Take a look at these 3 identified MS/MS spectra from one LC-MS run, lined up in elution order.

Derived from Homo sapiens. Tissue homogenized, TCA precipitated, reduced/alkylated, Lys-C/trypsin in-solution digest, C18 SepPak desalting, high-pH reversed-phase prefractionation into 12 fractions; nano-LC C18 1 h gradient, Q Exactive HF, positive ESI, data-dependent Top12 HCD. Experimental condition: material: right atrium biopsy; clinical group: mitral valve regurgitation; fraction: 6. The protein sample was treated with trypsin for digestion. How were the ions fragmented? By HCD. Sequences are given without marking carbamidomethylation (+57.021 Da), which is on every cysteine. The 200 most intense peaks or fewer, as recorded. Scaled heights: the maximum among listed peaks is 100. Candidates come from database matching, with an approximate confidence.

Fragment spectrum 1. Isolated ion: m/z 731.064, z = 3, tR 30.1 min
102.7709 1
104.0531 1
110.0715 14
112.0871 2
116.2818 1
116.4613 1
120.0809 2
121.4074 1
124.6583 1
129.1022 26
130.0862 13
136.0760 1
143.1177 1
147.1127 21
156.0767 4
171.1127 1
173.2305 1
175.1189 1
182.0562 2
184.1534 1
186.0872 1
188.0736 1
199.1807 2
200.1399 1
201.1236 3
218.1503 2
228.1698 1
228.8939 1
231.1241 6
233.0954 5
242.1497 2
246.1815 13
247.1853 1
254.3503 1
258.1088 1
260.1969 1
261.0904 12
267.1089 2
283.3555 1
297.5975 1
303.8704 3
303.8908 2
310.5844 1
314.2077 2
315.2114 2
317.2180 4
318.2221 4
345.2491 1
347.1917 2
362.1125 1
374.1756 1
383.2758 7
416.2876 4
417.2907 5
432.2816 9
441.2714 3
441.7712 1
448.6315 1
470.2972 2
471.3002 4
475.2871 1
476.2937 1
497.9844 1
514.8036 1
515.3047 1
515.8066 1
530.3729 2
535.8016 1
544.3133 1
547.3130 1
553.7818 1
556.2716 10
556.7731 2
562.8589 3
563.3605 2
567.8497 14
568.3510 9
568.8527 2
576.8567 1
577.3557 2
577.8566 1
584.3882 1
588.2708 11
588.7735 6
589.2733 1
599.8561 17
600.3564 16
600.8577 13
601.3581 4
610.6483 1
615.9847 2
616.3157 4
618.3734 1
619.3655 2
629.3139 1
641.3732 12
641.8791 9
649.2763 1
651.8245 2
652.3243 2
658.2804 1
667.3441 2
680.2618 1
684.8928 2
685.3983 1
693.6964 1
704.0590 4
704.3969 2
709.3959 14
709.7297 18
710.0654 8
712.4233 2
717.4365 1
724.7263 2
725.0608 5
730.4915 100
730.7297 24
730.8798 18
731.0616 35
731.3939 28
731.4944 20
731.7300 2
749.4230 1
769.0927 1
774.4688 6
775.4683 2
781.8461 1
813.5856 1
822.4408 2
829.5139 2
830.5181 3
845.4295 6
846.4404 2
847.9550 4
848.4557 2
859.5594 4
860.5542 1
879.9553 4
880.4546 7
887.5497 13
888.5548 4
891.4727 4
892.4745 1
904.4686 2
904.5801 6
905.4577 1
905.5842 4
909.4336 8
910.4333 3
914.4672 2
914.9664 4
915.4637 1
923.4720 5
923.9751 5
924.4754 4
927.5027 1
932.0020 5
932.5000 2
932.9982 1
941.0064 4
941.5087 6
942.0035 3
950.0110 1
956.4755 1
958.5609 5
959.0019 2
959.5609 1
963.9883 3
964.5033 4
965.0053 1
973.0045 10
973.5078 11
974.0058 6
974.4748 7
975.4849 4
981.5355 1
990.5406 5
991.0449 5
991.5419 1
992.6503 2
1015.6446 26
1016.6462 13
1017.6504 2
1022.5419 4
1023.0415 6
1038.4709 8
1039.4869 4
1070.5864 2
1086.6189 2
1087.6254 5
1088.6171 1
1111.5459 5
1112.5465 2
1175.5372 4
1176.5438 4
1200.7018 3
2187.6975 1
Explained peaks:
147.1127,y1
246.1815,y2
345.2491,y3
432.2816,y4
547.3130,y5
909.4336,y8
1038.4709,y9
1175.5372,y10
588.2708,y10^2
383.2758,b3
774.4688,b6
887.5497,b7
1015.6446,b8
576.8567,b9^2
641.3732,b10^2
684.8928,b11^2
822.4408,b13^2
879.9553,b14^2
923.4720,b15^2
973.0045,b16^2
1022.5419,b17^2
129.1022,y1-H2O
130.0862,y1-NH3
228.1698,y2-H2O
974.4748,y9-CH4SO
1111.5459,y10-CH4SO
556.2716,y10-CH4SO^2
567.8497,b9-H2O^2
914.4672,b15-H2O^2
914.9664,b15-NH3^2
963.9883,b16-H2O^2
199.1807,a2
859.5594,a7
709.3959,precursor-CH4SO^3
724.7263,precursor-H2O^3
725.0608,precursor-NH3^3
730.7297,precursor^3
267.1089,int(HE)
104.0531,M immonium
110.0715,H immonium
112.0871,R-NH3 immonium
120.0809,F immonium
247.1853,y2 M+1
556.7731,y10-CH4SO^2 M+1
568.3510,b9-H2O^2 M+1
568.8527,b9-H2O^2 M+2
577.3557,b9^2 M+1
577.8566,b9^2 M+2
588.7735,y10^2 M+1
589.2733,y10^2 M+2
641.8791,b10^2 M+1
685.3983,b11^2 M+1
709.7297,precursor-CH4SO^3 M+1
710.0654,precursor-CH4SO^3 M+2
731.0616,precursor^3 M+1
731.3939,precursor^3 M+2
731.7300,precursor^3 M+3
775.4683,b6 M+1
880.4546,b14^2 M+1
888.5548,b7 M+1
910.4333,y8 M+1
915.4637,b15-NH3^2 M+1
923.9751,b15^2 M+1
924.4754,b15^2 M+2
973.5078,b16^2 M+1
974.0058,b16^2 M+2
975.4849,y9-CH4SO M+1
1016.6462,b8 M+1
1017.6504,b8 M+2
1023.0415,b17^2 M+1
1112.5465,y10-CH4SO M+1
1176.5438,y10 M+1
Match: IIRPFFLKHESQM[Oxidation]DSVVK picked at isotope +1
Confidence: almost certain, 99%
Also possible: none close
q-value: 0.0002

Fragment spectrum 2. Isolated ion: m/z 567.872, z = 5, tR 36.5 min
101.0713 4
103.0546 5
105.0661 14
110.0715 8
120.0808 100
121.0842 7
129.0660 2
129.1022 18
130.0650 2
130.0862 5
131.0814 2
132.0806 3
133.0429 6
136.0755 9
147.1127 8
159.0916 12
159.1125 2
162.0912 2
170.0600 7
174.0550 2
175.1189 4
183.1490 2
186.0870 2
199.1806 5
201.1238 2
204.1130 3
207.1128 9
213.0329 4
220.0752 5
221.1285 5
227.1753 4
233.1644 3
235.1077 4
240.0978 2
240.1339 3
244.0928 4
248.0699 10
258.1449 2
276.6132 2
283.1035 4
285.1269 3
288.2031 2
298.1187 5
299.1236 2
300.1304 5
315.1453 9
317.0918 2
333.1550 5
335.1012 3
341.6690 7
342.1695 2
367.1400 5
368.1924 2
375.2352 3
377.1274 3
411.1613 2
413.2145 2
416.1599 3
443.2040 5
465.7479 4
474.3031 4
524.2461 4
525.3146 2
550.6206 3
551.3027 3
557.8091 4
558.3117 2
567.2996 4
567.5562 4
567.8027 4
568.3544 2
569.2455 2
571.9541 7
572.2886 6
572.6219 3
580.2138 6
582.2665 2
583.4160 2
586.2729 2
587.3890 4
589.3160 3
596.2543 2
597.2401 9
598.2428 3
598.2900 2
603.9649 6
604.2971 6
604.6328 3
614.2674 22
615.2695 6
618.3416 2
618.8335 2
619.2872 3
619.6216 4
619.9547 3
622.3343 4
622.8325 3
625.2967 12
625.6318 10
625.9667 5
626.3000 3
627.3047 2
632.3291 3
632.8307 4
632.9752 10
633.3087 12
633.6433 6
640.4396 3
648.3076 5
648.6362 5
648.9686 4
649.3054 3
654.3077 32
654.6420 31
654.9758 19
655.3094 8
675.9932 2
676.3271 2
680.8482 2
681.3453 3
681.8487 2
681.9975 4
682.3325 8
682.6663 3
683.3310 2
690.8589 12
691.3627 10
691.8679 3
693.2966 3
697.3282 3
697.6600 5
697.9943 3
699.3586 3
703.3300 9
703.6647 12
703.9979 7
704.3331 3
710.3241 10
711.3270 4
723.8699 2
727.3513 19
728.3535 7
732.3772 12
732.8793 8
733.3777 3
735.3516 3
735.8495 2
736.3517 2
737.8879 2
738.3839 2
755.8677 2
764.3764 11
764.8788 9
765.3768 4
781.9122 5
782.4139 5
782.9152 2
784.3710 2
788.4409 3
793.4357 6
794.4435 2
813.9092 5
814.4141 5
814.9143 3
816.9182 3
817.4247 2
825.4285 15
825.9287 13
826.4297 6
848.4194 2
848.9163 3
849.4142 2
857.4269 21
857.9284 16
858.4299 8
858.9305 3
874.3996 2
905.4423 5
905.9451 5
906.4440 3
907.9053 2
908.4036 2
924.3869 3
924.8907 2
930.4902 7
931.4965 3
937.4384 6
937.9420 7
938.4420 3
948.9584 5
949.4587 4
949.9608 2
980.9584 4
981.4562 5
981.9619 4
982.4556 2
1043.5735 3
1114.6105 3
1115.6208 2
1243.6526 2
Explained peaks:
147.1127,y1
793.4357,y6
930.4902,y7
465.7479,y7^2
1043.5735,y8
1114.6105,y9
557.8091,y9^2
1243.6526,y10
622.3343,y10^2
690.8589,y11^2
764.3764,y12^2
813.9092,y13^2
857.4269,y14^2
571.9541,y14^3
937.4384,y15^2
625.2967,y15^3
980.9584,y16^2
654.3077,y16^3
703.3300,y17^3
315.1453,b2
443.2040,b3
614.2674,b5
727.3513,b6
129.1022,y1-H2O
130.0862,y1-NH3
258.1449,y2-NH3
732.3772,y12-CH4SO^2
755.8677,y12-NH3^2
781.9122,y13-CH4SO^2
825.4285,y14-CH4SO^2
848.4194,y14-H2O^2
848.9163,y14-NH3^2
905.4423,y15-CH4SO^2
948.9584,y16-CH4SO^2
298.1187,b2-NH3
596.2543,b5-H2O
597.2401,b5-NH3
710.3241,b6-NH3
586.2729,a5
699.3586,a6
186.0870,int(QG)
207.1128,int(FS-CO)
220.0752,int(SC-CO)
235.1077,int(FS)
248.0699,int(SC)
300.1304,int(QGN)
317.0918,int(SCS-H2O)
335.1012,int(SCS)
413.2145,int(QGNI)
101.0713,Q immonium
110.0715,H immonium
120.0808,F immonium
133.0429,C(cam) immonium
159.0916,W immonium
121.0842,F immonium M+1
299.1236,b2-NH3 M+1
558.3117,y9^2 M+1
572.2886,y14^3 M+1
572.6219,y14^3 M+2
598.2428,b5-NH3 M+1
615.2695,b5 M+1
622.8325,y10^2 M+1
625.6318,y15^3 M+1
625.9667,y15^3 M+2
626.3000,y15^3 M+3
654.6420,y16^3 M+1
654.9758,y16^3 M+2
655.3094,y16^3 M+3
691.3627,y11^2 M+1
691.8679,y11^2 M+2
703.6647,y17^3 M+1
703.9979,y17^3 M+2
704.3331,y17^3 M+3
711.3270,b6-NH3 M+1
728.3535,b6 M+1
732.8793,y12-CH4SO^2 M+1
733.3777,y12-CH4SO^2 M+2
764.8788,y12^2 M+1
765.3768,y12^2 M+2
782.4139,y13-CH4SO^2 M+1
782.9152,y13-CH4SO^2 M+2
794.4435,y6 M+1
814.4141,y13^2 M+1
814.9143,y13^2 M+2
825.9287,y14-CH4SO^2 M+1
826.4297,y14-CH4SO^2 M+2
849.4142,y14-NH3^2 M+1
857.9284,y14^2 M+1
858.4299,y14^2 M+2
858.9305,y14^2 M+3
905.9451,y15-CH4SO^2 M+1
906.4440,y15-CH4SO^2 M+2
931.4965,y7 M+1
937.9420,y15^2 M+1
938.4420,y15^2 M+2
949.4587,y16-CH4SO^2 M+1
949.9608,y16-CH4SO^2 M+2
981.4562,y16^2 M+1
981.9619,y16^2 M+2
982.4556,y16^2 M+3
1115.6208,y9 M+1
Match: WQQGNIFSCSVM[Oxidation]HEALHNRFTQK picked at isotope +1
Confidence: almost certain, 99%
Also possible: none close
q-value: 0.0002

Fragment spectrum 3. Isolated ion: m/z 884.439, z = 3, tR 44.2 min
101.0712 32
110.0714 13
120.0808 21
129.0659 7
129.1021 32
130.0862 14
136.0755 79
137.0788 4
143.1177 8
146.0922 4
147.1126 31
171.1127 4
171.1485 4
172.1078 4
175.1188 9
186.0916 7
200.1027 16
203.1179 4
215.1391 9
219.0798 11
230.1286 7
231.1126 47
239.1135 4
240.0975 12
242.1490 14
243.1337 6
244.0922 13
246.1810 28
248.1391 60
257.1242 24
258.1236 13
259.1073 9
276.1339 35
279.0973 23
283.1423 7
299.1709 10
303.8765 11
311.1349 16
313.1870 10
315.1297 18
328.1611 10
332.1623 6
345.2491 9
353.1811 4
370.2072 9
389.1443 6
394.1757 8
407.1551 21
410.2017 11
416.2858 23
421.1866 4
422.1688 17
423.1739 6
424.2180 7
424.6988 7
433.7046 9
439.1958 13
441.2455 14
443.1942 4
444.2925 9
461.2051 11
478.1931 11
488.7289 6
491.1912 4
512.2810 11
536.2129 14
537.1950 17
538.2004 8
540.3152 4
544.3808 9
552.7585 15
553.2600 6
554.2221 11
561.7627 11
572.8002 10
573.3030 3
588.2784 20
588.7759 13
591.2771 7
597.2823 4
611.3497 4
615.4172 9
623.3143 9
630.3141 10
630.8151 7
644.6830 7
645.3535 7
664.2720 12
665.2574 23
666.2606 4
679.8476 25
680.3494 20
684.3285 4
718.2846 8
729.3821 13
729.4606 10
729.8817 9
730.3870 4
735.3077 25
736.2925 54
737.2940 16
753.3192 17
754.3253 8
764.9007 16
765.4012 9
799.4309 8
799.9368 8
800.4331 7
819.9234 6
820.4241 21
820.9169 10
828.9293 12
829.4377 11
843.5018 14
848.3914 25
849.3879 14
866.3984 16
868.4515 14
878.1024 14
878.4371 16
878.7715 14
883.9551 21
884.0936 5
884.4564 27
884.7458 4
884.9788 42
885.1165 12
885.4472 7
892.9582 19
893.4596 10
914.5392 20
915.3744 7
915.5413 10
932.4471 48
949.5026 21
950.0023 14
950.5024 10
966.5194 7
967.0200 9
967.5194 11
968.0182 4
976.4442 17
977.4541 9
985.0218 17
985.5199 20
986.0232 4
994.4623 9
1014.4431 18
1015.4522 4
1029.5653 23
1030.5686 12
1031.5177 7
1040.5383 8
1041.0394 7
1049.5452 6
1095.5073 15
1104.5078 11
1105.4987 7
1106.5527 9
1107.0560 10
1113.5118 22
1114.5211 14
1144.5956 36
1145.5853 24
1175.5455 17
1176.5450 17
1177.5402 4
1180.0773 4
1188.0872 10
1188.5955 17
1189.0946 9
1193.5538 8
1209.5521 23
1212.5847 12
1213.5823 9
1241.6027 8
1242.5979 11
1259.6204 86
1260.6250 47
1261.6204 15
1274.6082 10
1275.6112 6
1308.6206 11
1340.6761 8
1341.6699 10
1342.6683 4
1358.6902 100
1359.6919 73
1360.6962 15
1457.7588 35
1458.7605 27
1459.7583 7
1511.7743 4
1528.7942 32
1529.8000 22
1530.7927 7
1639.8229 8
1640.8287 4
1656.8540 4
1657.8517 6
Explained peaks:
147.1126,y1
246.1810,y2
345.2491,y3
416.2858,y4
544.3808,y5
615.4172,y6
729.4606,y7
843.5018,y8
914.5392,y9
1029.5653,y10
1144.5956,y11
572.8002,y11^2
1259.6204,y12
630.3141,y12^2
1358.6902,y13
679.8476,y13^2
1457.7588,y14
729.3821,y14^2
1528.7942,y15
764.9007,y15^2
1656.8540,y16
828.9293,y16^2
892.9582,y17^2
949.5026,y18^2
985.0218,y19^2
1106.5527,y21^2
1188.0872,y22^2
276.1339,b2
439.1958,b3
554.2221,b4
753.3192,b6
866.3984,b7
994.4623,b8
1193.5538,b10
129.1021,y1-H2O
130.0862,y1-NH3
1241.6027,y12-H2O
1242.5979,y12-NH3
1340.6761,y13-H2O
1341.6699,y13-NH3
1511.7743,y15-NH3
1639.8229,y16-NH3
819.9234,y16-H2O^2
820.4241,y16-NH3^2
1040.5383,y20-NH3^2
258.1236,b2-H2O
259.1073,b2-NH3
421.1866,b3-H2O
422.1688,b3-NH3
536.2129,b4-H2O
537.1950,b4-NH3
664.2720,b5-H2O
665.2574,b5-NH3
735.3077,b6-H2O
736.2925,b6-NH3
848.3914,b7-H2O
976.4442,b8-H2O
1104.5078,b9-H2O
1175.5455,b10-H2O
1274.6082,b11-H2O
101.0712,a1
248.1391,a2
878.1024,precursor-H2O^3
143.1177,int(AV-CO)
171.1127,int(AV)
172.1078,int(QA-CO)
200.1027,int(QA)
242.1490,int(LQ)
244.0922,int(DQ)
257.1242,int(QQ)
279.0973,int(YD)
299.1709,int(QAV)
313.1870,int(QAL)
315.1297,int(DQA)
328.1611,int(QQA)
370.2072,int(LQQ)
407.1551,int(YDQ)
441.2455,int(QALQ)
478.1931,int(YDQA)
120.0808,F immonium
136.0755,Y immonium
137.0788,Y immonium M+1
423.1739,b3-NH3 M+1
538.2004,b4-NH3 M+1
573.3030,y11^2 M+1
630.8151,y12^2 M+1
666.2606,b5-NH3 M+1
680.3494,y13^2 M+1
729.8817,y14^2 M+1
730.3870,y14^2 M+2
737.2940,b6-NH3 M+1
754.3253,b6 M+1
765.4012,y15^2 M+1
829.4377,y16^2 M+1
849.3879,b7-H2O M+1
878.4371,precursor-H2O^3 M+1
878.7715,precursor-H2O^3 M+2
893.4596,y17^2 M+1
915.5413,y9 M+1
950.0023,y18^2 M+1
950.5024,y18^2 M+2
977.4541,b8-H2O M+1
985.5199,y19^2 M+1
986.0232,y19^2 M+2
1030.5686,y10 M+1
1041.0394,y20-NH3^2 M+1
1107.0560,y21^2 M+1
1176.5450,b10-H2O M+1
1177.5402,b10-H2O M+2
1188.5955,y22^2 M+1
1189.0946,y22^2 M+2
1260.6250,y12 M+1
1261.6204,y12 M+2
1275.6112,b11-H2O M+1
1342.6683,y13-NH3 M+1
1359.6919,y13 M+1
1360.6962,y13 M+2
1458.7605,y14 M+1
1459.7583,y14 M+2
1529.8000,y15 M+1
1530.7927,y15 M+2
1640.8287,y16-NH3 M+1
1657.8517,y16 M+1
Match: QFYDQALQQAVVDDDANNAKAVVK picked at isotope +1
Confidence: highly likely, 90%
Also possible: none close
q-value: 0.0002